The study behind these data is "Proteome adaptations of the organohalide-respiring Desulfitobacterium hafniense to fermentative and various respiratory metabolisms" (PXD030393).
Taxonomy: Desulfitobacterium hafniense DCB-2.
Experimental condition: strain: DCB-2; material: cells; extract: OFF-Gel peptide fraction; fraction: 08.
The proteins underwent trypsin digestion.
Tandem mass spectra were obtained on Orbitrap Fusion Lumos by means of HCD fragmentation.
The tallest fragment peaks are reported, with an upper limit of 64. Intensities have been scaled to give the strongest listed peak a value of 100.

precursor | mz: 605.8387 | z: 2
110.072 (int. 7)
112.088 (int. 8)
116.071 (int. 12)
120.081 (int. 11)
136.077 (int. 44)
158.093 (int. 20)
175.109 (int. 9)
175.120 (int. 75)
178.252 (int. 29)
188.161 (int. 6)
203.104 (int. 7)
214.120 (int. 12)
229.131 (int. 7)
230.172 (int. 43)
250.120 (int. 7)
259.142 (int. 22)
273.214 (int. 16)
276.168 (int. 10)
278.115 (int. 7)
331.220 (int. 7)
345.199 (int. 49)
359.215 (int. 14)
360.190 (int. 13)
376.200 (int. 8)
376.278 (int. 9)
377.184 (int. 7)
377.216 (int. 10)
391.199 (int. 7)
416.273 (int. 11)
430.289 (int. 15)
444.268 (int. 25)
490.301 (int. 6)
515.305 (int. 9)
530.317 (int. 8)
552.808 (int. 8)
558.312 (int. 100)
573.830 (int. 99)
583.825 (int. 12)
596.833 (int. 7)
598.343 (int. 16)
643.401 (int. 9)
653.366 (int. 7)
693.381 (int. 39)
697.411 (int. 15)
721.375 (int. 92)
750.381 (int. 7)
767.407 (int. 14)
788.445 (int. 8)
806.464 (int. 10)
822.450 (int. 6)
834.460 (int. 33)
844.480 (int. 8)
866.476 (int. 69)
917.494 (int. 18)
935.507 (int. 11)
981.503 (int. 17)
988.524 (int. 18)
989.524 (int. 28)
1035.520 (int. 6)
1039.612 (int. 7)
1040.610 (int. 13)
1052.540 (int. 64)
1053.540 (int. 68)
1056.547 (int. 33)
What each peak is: 175.120 y1; 276.168 y2; 377.216 y3; 490.301 y4; 653.366 y5; 767.407 y6; 866.476 y7; 345.199 b1; 444.268 b2; 558.312 b3; 721.375 b4; 834.460 b5; 935.507 b6; 158.093 y1-NH3; 259.142 y2-NH3; 360.190 y3-NH3; 750.381 y6-NH3; 917.494 b6-H2O; 416.273 a2; 530.317 a3; 693.381 a4; 806.464 a5; 596.833 prec-H2O^2; 175.109 TT-CO internal; 203.104 TT internal; 214.120 VN internal; 250.120 NY-CO internal; 278.115 NY internal; 377.184 VNY internal; 391.199 NYL internal; 112.088 imm R-NH3; 136.077 imm Y; 230.172 cleaved tag
Likeliest peptide: (tmt)-DVNYLTTR
Estimated confidence: very high, 99%
Alternatives: none
Modified residues: a TMT 6/10/11-plex tag on the N-terminus
Elemental formula: C50[13C]4H88N13[15N]O17
Theoretical neutral mass: 1209.6556 Da
Mass error: +5.9 ppm
Cleavages seen: 7 of 7
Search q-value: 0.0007
Order not shown by the fragments: none